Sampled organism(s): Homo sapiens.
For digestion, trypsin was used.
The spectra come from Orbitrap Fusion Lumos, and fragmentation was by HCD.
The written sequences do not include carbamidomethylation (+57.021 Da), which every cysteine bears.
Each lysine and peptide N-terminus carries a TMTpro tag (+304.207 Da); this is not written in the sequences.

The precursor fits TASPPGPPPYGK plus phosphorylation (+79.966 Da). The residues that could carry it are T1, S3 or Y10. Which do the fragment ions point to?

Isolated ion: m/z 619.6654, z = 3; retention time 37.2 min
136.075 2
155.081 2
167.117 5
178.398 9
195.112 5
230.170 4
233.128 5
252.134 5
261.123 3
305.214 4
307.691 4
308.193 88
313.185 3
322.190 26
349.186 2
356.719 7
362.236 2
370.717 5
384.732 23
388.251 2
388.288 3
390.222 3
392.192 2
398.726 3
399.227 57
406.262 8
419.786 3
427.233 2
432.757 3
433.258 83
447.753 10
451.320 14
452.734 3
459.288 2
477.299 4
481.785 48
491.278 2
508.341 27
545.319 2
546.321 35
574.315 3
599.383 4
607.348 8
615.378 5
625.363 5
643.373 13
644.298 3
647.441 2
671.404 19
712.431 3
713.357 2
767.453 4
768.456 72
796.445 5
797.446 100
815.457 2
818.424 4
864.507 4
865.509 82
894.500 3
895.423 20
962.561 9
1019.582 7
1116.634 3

The modification must be on S3, not on T1, to fit b1 at 406.262 and b2 at 477.299. Supporting ion data: y5^2+ at 433.258, y4 at 768.456 and y5 at 865.509. Fit: S3, not Y10. The modification is located at S3, i.e. TAS[+79.9663]PPGPPPYGK.

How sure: very strong
Identified fragments:
ion	m/z
imm(Y)	136.075
internal-PG	155.081
internal-PP-CO	167.117
internal-PP	195.112
internal-PY-CO	233.128
internal-PPG	252.134
internal-PY	261.123
cleaved tag	305.214
internal-PPGP	349.186
y4^2+	384.732
b1	406.262
y5^2+	433.258
y1	451.320
b2-H2O	459.288
b2	477.299
y6^2+	481.785
y2	508.341
b3-H3PO4	546.321
y9^2+	607.348
b4-H3PO4	643.373
b3	644.298
y3	671.404
y4	768.456
b6-H3PO4	797.446
y5	865.509
b7-H3PO4	894.500
b6	895.423
y6	962.561
y7	1019.582
y8	1116.634